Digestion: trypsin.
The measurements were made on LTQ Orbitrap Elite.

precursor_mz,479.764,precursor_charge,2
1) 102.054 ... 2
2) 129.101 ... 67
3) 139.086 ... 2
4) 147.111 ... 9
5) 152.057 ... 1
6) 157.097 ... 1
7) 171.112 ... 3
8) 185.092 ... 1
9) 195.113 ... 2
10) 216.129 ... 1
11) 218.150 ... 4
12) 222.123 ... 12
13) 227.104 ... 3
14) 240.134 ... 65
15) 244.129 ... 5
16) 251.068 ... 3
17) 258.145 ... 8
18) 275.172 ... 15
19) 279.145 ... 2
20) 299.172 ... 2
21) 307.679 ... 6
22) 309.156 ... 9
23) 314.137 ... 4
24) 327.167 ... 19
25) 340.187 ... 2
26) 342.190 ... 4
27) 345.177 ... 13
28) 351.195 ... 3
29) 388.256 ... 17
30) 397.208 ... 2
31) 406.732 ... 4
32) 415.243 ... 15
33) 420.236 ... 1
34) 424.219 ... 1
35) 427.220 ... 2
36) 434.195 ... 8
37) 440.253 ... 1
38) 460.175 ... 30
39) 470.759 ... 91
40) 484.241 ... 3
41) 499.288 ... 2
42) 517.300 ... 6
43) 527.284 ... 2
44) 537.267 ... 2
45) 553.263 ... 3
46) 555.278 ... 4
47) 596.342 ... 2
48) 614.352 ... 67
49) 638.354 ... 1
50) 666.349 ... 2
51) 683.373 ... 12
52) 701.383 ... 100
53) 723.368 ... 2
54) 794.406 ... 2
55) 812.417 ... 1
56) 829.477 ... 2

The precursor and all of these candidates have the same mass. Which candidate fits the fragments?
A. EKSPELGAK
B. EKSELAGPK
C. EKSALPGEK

EKSPELGAK, option A. Matching the b and y ions to the spectrum gives 14 for A, 10 for B and 12 for C.

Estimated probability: 0.99
Fragment assignments: 102.05 is a1, 129.10 is y1-18, 147.11 is y1, 157.10 is internal-SP-28, 171.11 is internal-LG, 185.09 is internal-SP, 218.15 is y2, 227.10 is internal-PE, 240.13 is b2-18, 258.15 is b2, 275.17 is y3, 307.68 is y6(2+), 314.14 is internal-SPE, 327.17 is b3-18, 340.19 is internal-PEL, 342.19 is y7-18(2+), 345.18 is b3, 351.20 is y7(2+), 388.26 is y4, 397.21 is internal-PELG, 406.73 is y8-17(2+), 415.24 is y8(2+), 424.22 is b4-18, 427.22 is internal-SPEL, 470.76 is precursor-18(2+), 499.29 is y5-18, 517.30 is y5, 553.26 is b5-18, 596.34 is y6-18, 614.35 is y6, 666.35 is b6-18, 683.37 is y7-18, 701.38 is y7, 723.37 is b7-18, 794.41 is b8-18, 812.42 is b8, 829.48 is y8